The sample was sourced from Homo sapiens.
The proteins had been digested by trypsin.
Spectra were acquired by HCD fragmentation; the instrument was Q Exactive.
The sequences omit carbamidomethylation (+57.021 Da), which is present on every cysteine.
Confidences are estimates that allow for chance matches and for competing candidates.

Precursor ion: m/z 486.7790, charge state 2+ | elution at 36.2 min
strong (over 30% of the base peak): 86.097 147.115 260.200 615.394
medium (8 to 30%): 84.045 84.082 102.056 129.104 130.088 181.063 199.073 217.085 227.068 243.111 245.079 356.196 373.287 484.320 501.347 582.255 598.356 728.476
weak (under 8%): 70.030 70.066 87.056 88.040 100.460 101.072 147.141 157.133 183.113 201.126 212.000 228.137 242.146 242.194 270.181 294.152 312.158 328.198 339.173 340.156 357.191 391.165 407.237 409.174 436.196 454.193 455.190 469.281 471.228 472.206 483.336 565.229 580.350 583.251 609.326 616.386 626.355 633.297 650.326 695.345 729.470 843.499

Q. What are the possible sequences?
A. EDLNQLIK
Est. probability: 99%
Lower-ranked matches: none found

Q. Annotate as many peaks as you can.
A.
mz,ion
147.115,y1
260.200,y2
373.287,y3
501.347,y4
615.394,y5
728.476,y6
843.499,y7
245.079,b2
472.206,b4
129.104,y1-H2O
130.088,y1-NH3
483.336,y4-H2O
484.320,y4-NH3
598.356,y5-NH3
227.068,b2-H2O
340.156,b3-H2O
454.193,b4-H2O
455.190,b4-NH3
582.255,b5-H2O
583.251,b5-NH3
695.345,b6-H2O
102.056,a1
217.085,a2
228.137,int LN
243.111,int NQ
356.196,int LNQ
469.281,int LNQL
471.228,int DLNQ
84.045,imm(E-H2O)
84.082,imm(K-NH3)
86.097,imm(L/I)
87.056,imm(N)
88.040,imm(D)
101.072,imm(Q)